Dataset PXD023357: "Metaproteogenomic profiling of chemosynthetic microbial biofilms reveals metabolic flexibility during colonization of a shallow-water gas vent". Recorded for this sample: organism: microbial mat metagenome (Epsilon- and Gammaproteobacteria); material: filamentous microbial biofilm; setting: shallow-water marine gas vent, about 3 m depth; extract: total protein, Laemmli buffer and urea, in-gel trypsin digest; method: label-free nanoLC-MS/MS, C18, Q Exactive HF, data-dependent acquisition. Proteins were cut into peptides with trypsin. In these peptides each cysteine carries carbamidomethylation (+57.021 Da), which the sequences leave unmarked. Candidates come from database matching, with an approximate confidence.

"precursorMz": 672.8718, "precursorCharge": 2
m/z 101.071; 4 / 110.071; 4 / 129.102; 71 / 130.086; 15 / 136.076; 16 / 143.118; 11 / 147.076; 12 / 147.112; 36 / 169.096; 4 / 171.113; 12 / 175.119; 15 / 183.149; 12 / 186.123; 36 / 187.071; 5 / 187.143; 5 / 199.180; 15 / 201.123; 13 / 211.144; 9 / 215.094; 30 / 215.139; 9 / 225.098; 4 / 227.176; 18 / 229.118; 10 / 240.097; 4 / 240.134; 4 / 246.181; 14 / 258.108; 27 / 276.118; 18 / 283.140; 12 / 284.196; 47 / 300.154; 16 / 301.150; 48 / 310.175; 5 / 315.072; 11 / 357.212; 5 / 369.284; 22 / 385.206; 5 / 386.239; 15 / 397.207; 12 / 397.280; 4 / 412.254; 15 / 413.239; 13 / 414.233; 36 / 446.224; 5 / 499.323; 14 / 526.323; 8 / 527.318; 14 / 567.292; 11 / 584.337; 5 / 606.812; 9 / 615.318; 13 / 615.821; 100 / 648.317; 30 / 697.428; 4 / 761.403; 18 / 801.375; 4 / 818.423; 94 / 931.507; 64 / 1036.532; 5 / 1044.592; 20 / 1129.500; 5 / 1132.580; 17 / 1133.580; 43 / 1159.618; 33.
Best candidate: GKDIIGLGSEEVK
Estimated probability: 99%
Precursor error: -0.4 ppm; Explained intensity: 60%; Cleavages seen: 8 of 12; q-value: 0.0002; Precursor neutral mass: 1343.729 Da; Order not fixed by the main ion series: G1-K2, G8-E11
Assignments: y8 at 818.42; y1-H2O at 129.10; y9 at 931.51; b3 at 301.15; IIG internal at 284.20; y1 at 147.11; b2 at 186.12; b4 at 414.23; y11 at 1159.62; y6 at 648.32; y10 at 1044.59; II internal at 227.18; y7 at 761.40; y1-NH3 at 130.09; II-CO internal at 199.18; a4 at 386.24; b5 at 527.32; a5 at 499.32; y2 at 246.18; DI-CO internal at 201.12; b4-NH3 at 397.21; b3-H2O at 283.14; IG internal at 171.11; IG-CO internal at 143.12; DI internal at 229.12; b6 at 584.34; y3-H2O at 357.21; IIGL internal at 397.28; b7 at 697.43; b2-NH3 at 169.10